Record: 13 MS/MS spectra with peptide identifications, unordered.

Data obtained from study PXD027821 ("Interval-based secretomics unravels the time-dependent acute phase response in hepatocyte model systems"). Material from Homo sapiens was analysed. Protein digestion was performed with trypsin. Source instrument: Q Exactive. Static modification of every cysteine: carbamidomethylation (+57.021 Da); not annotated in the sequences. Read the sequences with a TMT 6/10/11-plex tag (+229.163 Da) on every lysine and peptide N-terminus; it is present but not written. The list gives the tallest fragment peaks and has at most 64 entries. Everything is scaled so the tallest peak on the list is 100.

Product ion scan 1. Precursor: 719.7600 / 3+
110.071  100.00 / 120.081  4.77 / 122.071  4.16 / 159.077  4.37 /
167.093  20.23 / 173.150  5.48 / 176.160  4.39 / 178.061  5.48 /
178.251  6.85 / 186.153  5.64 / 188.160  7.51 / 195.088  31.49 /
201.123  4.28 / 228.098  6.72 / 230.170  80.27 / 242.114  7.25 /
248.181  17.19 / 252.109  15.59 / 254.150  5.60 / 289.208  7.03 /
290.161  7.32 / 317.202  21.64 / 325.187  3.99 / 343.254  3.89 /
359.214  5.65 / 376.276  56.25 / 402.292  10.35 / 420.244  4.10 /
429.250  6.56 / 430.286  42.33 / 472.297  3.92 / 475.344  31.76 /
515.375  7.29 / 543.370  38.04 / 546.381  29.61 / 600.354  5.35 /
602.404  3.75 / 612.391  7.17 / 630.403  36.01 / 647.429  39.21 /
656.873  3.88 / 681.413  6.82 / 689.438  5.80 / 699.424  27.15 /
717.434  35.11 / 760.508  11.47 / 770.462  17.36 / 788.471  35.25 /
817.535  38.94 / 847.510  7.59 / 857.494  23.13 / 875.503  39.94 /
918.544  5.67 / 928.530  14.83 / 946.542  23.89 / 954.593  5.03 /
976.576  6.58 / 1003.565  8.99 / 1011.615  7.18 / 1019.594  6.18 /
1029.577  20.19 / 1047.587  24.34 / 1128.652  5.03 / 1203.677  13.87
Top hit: SLLSSASATVGHGLTAVK [0.99]
Marked peaks: 376.276 (y1) | 475.344 (y2) | 546.381 (y3) | 647.429 (y4) | 760.508 (y5) | 817.535 (y6) | 954.593 (y7) | 1011.615 (y8) | 317.202 (b1) | 430.286 (b2) | 543.370 (b3) | 630.403 (b4) | 717.434 (b5) | 788.471 (b6) | 875.503 (b7) | 946.542 (b8) | 1047.587 (b9) | 1203.677 (b11) | 612.391 (b4-18) | 699.424 (b5-18) | 770.462 (b6-18) | 857.494 (b7-18) | 928.530 (b8-18) | 1029.577 (b9-18) | 1128.652 (b10-18) | 289.208 (a1) | 402.292 (a2) | 515.375 (a3) | 602.404 (a4) | 689.438 (a5) | 847.510 (a7) | 918.544 (a8) | 1019.594 (a9) | 159.077 (SA internal) | 167.093 (GH-28 internal) | 195.088 (GH internal) | 201.123 (LS internal) | 252.109 (GHG internal) | 110.071 (Imm-H) | 230.170 (cleaved tag)

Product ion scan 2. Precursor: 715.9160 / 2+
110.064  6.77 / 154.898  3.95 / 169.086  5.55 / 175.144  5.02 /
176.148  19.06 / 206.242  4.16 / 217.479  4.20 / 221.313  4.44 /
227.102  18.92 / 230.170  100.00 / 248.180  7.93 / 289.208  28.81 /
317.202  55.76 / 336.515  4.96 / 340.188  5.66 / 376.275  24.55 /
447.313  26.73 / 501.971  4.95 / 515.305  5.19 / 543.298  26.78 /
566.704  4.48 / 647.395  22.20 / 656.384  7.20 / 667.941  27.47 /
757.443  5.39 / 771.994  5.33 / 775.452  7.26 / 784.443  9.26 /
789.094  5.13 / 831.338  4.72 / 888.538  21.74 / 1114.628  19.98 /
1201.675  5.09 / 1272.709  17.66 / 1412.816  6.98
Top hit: SPELQAEAK [0.99]
Marked peaks: 376.275 (y1) | 447.313 (y2) | 647.395 (y4) | 775.452 (y5) | 888.538 (y6) | 1114.628 (y8) | 317.202 (b1) | 543.298 (b3) | 656.384 (b4) | 784.443 (b5) | 757.443 (y5-18) | 289.208 (a1) | 515.305 (a3) | 227.102 (PE internal) | 340.188 (PEL internal) | 230.170 (cleaved tag)

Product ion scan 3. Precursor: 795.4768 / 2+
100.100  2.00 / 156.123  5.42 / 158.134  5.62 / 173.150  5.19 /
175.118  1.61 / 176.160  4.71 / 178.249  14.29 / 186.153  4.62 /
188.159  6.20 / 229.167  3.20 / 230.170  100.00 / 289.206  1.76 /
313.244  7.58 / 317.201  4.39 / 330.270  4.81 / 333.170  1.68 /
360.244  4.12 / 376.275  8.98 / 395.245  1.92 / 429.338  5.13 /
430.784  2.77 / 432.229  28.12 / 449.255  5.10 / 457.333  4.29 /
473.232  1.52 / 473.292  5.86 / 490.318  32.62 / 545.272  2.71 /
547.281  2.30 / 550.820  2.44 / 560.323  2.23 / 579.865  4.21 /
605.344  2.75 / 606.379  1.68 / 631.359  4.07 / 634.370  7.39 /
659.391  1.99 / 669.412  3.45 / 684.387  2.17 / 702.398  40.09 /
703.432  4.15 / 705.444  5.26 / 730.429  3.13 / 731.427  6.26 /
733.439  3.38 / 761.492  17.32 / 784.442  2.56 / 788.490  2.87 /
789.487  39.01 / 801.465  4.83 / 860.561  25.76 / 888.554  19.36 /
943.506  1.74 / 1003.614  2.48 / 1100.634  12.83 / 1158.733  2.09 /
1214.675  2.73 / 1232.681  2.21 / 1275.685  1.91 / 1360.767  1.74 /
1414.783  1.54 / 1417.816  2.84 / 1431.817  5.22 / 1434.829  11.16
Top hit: SDKVPDNK [0.99]
Marked peaks: 376.275 (y1) | 490.318 (y2) | 605.344 (y3) | 702.398 (y4) | 801.465 (y5) | 1158.733 (y6) | 579.865 (y6(2+)) | 317.201 (b1) | 432.229 (b2) | 789.487 (b3) | 888.554 (b4) | 1100.634 (b6) | 550.820 (b6(2+)) | 1214.675 (b7) | 473.292 (y2-17) | 684.387 (y4-18) | 784.442 (y5-17) | 289.206 (a1) | 761.492 (a3) | 860.561 (a4) | 429.338 (KV-28 internal) | 457.333 (KV internal) | 669.412 (DKVP internal) | 230.170 (cleaved tag)

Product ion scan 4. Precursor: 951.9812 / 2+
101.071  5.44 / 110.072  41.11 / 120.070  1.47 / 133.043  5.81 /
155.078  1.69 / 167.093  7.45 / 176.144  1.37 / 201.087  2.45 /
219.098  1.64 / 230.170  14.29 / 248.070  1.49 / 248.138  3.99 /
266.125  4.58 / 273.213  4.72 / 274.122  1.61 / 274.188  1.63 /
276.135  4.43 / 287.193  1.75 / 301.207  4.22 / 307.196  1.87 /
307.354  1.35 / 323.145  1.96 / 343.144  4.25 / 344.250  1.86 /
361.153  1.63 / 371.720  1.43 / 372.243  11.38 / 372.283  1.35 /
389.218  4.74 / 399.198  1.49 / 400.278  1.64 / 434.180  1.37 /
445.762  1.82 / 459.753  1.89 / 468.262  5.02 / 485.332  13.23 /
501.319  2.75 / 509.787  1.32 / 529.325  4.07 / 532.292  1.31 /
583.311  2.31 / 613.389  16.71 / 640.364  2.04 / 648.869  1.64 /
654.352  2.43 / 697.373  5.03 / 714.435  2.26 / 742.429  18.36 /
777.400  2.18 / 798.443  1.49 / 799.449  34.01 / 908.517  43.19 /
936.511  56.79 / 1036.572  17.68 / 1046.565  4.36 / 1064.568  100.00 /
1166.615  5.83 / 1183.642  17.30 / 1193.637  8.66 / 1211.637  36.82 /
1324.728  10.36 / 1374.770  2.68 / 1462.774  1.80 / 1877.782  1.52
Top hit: AALQEGHQFLCSIEA [0.99]
Marked peaks: 219.098 (y2) | 301.207 (b1) | 372.243 (b2) | 485.332 (b3) | 613.389 (b4) | 742.429 (b5) | 799.449 (b6) | 936.511 (b7) | 1064.568 (b8) | 1211.637 (b9) | 1324.728 (b10) | 201.087 (y2-18) | 459.753 (b7-18(2+)) | 1046.565 (b8-18) | 1193.637 (b9-18) | 654.352 (b10-17(2+)) | 777.400 (b12-18(2+)) | 273.213 (a1) | 344.250 (a2) | 714.435 (a5) | 908.517 (a7) | 1036.572 (a8) | 1183.642 (a9) | 248.070 (CS internal) | 248.138 (QF-28 internal) | 266.125 (HQ internal) | 274.122 (LC internal) | 276.135 (QF internal) | 323.145 (GHQ internal) | 343.144 (LCS-18 internal) | 361.153 (LCS internal) | 389.218 (QFL internal) | 101.071 (Imm-Q) | 110.072 (Imm-H) | 133.043 (Imm-C(cam)) | 230.170 (cleaved tag)

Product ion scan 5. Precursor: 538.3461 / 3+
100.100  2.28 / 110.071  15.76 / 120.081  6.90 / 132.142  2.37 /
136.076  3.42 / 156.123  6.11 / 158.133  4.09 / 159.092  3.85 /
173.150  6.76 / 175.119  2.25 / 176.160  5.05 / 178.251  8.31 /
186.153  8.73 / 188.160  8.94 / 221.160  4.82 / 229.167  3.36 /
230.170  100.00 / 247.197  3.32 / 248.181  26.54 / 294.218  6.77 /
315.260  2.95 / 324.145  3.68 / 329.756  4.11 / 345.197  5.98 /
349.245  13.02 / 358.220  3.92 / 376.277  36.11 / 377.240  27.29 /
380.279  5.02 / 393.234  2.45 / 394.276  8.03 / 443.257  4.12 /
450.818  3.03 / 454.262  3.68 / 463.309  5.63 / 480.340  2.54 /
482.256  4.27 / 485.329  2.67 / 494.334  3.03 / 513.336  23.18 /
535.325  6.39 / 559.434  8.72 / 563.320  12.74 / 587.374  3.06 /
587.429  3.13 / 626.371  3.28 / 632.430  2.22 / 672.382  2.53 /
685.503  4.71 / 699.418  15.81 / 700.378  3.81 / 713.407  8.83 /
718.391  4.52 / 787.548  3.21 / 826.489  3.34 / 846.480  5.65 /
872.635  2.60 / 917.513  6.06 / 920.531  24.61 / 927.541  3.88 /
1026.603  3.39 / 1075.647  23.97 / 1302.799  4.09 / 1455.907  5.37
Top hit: KVTLSYSK [0.99]
Marked peaks: 376.277 (y1) | 463.309 (y2) | 626.371 (y3) | 713.407 (y4) | 826.489 (y5) | 927.541 (y6) | 1026.603 (y7) | 587.429 (b1) | 294.218 (b1(2+)) | 787.548 (b3) | 394.276 (b3(2+)) | 450.818 (b4(2+)) | 494.334 (b5(2+)) | 485.329 (b5-18(2+)) | 559.434 (a1) | 136.076 (Imm-Y) | 230.170 (cleaved tag)

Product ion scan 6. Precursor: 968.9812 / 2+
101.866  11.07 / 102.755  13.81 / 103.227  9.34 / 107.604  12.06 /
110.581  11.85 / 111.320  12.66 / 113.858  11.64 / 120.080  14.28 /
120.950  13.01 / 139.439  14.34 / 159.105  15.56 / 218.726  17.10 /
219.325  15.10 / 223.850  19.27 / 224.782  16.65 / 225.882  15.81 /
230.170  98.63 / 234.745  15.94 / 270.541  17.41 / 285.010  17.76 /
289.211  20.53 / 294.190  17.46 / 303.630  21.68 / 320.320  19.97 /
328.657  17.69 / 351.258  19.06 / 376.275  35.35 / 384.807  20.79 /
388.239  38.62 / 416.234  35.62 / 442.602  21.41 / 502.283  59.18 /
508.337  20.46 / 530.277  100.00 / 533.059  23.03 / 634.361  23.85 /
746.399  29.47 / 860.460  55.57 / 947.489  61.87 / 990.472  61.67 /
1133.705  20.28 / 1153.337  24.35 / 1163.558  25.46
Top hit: GENPFTDSPEEEK [0.99]
Marked peaks: 376.275 (y1) | 634.361 (y3) | 860.460 (y5) | 947.489 (y6) | 1163.558 (y8) | 416.234 (b2) | 530.277 (b3) | 990.472 (b7) | 388.239 (a2) | 502.283 (a3) | 120.080 (Imm-F) | 230.170 (cleaved tag)

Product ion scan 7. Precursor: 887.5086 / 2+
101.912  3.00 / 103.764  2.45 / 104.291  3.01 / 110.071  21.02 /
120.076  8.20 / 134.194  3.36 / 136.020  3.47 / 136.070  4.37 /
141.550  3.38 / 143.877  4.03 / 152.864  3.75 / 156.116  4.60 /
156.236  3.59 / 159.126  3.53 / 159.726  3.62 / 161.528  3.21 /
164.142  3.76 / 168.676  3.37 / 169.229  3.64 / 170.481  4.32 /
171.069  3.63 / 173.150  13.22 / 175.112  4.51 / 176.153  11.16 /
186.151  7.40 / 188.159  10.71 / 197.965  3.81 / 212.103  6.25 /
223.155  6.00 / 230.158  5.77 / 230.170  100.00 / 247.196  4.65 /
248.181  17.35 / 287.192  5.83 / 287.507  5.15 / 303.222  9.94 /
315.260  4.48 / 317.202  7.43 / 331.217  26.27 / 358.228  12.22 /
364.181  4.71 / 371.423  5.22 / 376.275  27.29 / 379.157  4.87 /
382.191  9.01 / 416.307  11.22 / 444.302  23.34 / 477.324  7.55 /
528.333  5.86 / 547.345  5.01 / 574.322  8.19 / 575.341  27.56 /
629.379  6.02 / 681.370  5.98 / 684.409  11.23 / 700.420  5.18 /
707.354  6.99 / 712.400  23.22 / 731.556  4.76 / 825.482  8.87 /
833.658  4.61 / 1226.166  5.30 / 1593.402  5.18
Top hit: TIMHLMINNTK [0.99]
Marked peaks: 376.275 (y1) | 477.324 (y2) | 331.217 (b1) | 444.302 (b2) | 575.341 (b3) | 712.400 (b4) | 825.482 (b5) | 303.222 (a1) | 416.307 (a2) | 547.345 (a3) | 684.409 (a4) | 382.191 (IMH internal) | 110.071 (Imm-H) | 230.170 (cleaved tag)

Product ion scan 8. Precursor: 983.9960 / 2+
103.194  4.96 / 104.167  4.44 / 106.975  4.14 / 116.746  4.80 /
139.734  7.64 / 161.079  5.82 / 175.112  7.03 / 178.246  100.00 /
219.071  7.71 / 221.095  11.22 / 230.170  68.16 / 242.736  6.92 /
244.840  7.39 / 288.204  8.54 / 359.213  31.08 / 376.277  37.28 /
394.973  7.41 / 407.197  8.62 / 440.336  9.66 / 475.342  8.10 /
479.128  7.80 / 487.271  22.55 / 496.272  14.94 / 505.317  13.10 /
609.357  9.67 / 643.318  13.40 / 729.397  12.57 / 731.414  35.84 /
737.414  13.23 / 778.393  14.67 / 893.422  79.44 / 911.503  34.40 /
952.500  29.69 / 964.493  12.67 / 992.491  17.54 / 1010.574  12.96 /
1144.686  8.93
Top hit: EQYQDVPM(+15.99)PEEK [0.99]
Marked peaks: 376.277 (y1) | 505.317 (y2) | 731.414 (y4) | 359.213 (b1) | 487.271 (b2) | 778.393 (b4) | 893.422 (b5) | 992.491 (b6) | 911.503 (y6-64) | 1010.574 (y7-64) | 964.493 (a6) | 230.170 (cleaved tag)

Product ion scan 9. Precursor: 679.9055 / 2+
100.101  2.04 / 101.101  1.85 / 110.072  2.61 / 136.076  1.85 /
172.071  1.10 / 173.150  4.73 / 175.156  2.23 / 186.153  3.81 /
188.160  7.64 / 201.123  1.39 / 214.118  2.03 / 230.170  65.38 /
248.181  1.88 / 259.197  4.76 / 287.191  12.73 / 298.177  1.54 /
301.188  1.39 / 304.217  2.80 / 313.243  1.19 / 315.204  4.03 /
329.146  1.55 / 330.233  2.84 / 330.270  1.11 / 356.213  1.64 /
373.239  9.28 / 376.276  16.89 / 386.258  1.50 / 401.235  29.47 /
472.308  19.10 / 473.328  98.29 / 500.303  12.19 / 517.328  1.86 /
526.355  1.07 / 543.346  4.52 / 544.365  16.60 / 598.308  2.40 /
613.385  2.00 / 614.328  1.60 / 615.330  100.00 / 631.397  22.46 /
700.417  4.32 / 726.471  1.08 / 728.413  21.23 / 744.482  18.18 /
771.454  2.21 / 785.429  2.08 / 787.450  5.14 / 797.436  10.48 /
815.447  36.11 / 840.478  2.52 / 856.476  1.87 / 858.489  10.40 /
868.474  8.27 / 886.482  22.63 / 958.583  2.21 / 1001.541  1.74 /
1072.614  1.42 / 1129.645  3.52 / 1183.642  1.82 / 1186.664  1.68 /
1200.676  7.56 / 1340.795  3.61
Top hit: GNVDISAPK [0.99]
Marked peaks: 376.276 (y1) | 473.328 (y2) | 544.365 (y3) | 631.397 (y4) | 744.482 (y5) | 958.583 (y7) | 1072.614 (y8) | 287.191 (b1) | 401.235 (b2) | 500.303 (b3) | 615.330 (b4) | 728.413 (b5) | 815.447 (b6) | 886.482 (b7) | 526.355 (y3-18) | 613.385 (y4-18) | 726.471 (y5-18) | 598.308 (b4-17) | 797.436 (b6-18) | 868.474 (b7-18) | 259.197 (a1) | 373.239 (a2) | 472.308 (a3) | 700.417 (a5) | 787.450 (a6) | 858.489 (a7) | 201.123 (IS internal) | 214.118 (NV internal) | 329.146 (NVD internal) | 230.170 (cleaved tag)

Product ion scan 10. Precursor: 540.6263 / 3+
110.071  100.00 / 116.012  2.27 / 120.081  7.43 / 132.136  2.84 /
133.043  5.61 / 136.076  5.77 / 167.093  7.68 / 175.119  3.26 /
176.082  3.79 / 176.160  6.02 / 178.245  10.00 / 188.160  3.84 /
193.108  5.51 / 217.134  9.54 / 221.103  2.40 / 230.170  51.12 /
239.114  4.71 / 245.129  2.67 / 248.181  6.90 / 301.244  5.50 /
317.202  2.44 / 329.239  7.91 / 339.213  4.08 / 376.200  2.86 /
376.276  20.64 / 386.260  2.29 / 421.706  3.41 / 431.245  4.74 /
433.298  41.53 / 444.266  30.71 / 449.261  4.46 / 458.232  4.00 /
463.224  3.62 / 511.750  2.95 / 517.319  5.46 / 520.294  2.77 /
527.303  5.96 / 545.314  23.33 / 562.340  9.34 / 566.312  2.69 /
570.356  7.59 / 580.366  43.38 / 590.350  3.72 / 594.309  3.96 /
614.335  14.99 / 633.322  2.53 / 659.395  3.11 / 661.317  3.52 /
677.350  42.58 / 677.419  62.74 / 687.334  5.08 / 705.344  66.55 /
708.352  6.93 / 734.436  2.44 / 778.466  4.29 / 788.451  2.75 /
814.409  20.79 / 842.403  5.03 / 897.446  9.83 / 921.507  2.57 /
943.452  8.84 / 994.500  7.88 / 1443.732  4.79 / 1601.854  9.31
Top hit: VDTCHTPFGK [0.99]
Marked peaks: 376.276 (y1) | 433.298 (y2) | 580.366 (y3) | 677.419 (y4) | 339.213 (y4(2+)) | 778.466 (y5) | 329.239 (b1) | 444.266 (b2) | 545.314 (b3) | 705.344 (b4) | 842.403 (b5) | 421.706 (b5(2+)) | 943.452 (b6) | 449.261 (y6-18(2+)) | 527.303 (b3-18) | 687.334 (b4-18) | 463.224 (b6-18(2+)) | 511.750 (b7-18(2+)) | 301.244 (a1) | 517.319 (a3) | 677.350 (a4) | 814.409 (a5) | 217.134 (PF-28 internal) | 221.103 (HT-18 internal) | 239.114 (HT internal) | 245.129 (PF internal) | 110.071 (Imm-H) | 120.081 (Imm-F) | 133.043 (Imm-C(cam)) | 230.170 (cleaved tag)

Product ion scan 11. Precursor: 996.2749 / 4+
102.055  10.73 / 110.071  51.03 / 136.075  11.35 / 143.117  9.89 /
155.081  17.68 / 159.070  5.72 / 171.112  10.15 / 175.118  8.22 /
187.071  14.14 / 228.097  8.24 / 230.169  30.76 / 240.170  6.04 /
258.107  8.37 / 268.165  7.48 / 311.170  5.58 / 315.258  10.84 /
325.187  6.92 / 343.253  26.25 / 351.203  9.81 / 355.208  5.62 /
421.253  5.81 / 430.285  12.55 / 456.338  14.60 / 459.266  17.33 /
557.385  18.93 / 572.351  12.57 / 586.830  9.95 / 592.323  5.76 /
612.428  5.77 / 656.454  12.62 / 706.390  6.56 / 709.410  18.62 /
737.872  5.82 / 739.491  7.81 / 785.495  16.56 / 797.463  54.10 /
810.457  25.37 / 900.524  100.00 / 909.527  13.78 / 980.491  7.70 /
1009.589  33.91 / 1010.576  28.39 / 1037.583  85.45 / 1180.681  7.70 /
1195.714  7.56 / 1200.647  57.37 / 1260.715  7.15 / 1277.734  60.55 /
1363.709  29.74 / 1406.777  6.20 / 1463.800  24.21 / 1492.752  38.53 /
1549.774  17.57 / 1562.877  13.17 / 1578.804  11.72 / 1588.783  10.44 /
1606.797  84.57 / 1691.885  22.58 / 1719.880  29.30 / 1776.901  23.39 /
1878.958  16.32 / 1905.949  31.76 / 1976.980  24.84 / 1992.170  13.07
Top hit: ILTVEDHYYEGGIGEAVSSAVVGEPGITVTHLAVNR [0.99]
Marked peaks: 175.118 (y1) | 459.266 (y4) | 572.351 (y5) | 709.410 (y6) | 355.208 (y6(2+)) | 810.457 (y7) | 909.527 (y8) | 1010.576 (y9) | 1180.681 (y11) | 1277.734 (y12) | 1406.777 (y13) | 1463.800 (y14) | 1562.877 (y15) | 343.253 (b1) | 456.338 (b2) | 557.385 (b3) | 656.454 (b4) | 785.495 (b5) | 900.524 (b6) | 1037.583 (b7) | 1200.647 (b8) | 1363.709 (b9) | 1492.752 (b10) | 1549.774 (b11) | 1606.797 (b12) | 1719.880 (b13) | 1776.901 (b14) | 1905.949 (b15) | 1976.980 (b16) | 1260.715 (y12-17) | 737.872 (b10-18(2+)) | 1588.783 (b12-18) | 315.258 (a1) | 1009.589 (a7) | 1578.804 (a12) | 1691.885 (a13) | 143.117 (GI-28 internal) | 155.081 (PG internal) | 171.112 (GI internal) | 187.071 (EG internal) | 258.107 (GEA internal) | 268.165 (PGI internal) | 421.253 (HLAV internal) | 102.055 (Imm-E) | 110.071 (Imm-H) | 136.075 (Imm-Y) | 230.169 (cleaved tag)

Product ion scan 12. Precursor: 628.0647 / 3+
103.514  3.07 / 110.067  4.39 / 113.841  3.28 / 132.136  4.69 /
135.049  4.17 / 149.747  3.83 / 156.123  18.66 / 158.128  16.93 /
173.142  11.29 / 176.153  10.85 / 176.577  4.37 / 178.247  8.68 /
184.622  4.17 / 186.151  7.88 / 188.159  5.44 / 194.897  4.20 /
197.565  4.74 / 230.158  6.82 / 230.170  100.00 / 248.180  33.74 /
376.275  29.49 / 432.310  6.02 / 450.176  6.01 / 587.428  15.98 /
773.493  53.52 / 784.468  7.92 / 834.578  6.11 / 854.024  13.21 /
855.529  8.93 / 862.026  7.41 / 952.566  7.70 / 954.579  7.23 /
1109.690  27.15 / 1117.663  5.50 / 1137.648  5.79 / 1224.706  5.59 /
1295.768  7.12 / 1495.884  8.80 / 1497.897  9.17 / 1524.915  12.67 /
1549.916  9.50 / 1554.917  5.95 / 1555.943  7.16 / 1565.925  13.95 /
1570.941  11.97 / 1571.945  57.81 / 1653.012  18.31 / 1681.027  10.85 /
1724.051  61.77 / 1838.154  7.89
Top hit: KADSSTTKK [0.98]
Marked peaks: 376.275 (y1) | 834.578 (y3) | 1109.690 (y6) | 1224.706 (y7) | 1295.768 (y8) | 587.428 (b1) | 773.493 (b3) | 230.170 (cleaved tag)

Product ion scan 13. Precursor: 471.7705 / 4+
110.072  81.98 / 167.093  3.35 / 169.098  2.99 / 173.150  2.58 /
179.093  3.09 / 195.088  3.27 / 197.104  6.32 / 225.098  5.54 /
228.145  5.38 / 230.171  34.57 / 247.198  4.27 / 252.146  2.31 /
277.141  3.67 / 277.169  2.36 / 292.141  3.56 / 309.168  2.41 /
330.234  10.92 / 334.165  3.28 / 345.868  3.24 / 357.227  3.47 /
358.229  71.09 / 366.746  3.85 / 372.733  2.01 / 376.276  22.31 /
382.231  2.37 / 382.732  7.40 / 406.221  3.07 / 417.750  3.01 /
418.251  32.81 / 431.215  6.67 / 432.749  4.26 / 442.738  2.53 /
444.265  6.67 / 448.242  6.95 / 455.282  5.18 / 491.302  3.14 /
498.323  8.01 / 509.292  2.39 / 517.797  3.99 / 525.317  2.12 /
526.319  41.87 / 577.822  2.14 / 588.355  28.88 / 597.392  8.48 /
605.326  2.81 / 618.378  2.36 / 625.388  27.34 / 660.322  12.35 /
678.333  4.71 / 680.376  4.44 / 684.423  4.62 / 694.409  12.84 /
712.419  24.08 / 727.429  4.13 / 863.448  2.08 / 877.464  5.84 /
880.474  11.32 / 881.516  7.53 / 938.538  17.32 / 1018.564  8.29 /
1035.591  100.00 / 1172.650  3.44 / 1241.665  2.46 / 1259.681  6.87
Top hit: QPAVSHPGHRPDK [0.99]
Marked peaks: 376.276 (y1) | 491.302 (y2) | 588.355 (y3) | 372.733 (y4(2+)) | 881.516 (y5) | 938.538 (y6) | 1035.591 (y7) | 345.868 (y7(3+)) | 1172.650 (y8) | 1259.681 (y9) | 358.229 (b1) | 455.282 (b2) | 526.319 (b3) | 625.388 (b4) | 712.419 (b5) | 727.429 (y4-17) | 432.749 (y5-17(2+)) | 1018.564 (y7-17) | 577.822 (y8-18(2+)) | 1241.665 (y9-18) | 509.292 (b3-17) | 694.409 (b5-18) | 330.234 (a1) | 498.323 (a3) | 597.392 (a4) | 684.423 (a5) | 167.093 (GH-28 internal) | 169.098 (PA internal) | 195.088 (GH internal) | 197.104 (SH-28 internal) | 225.098 (SH internal) | 292.141 (HPG internal) | 448.242 (PGHR internal) | 660.322 (PGHRPD internal) | 110.072 (Imm-H) | 230.171 (cleaved tag)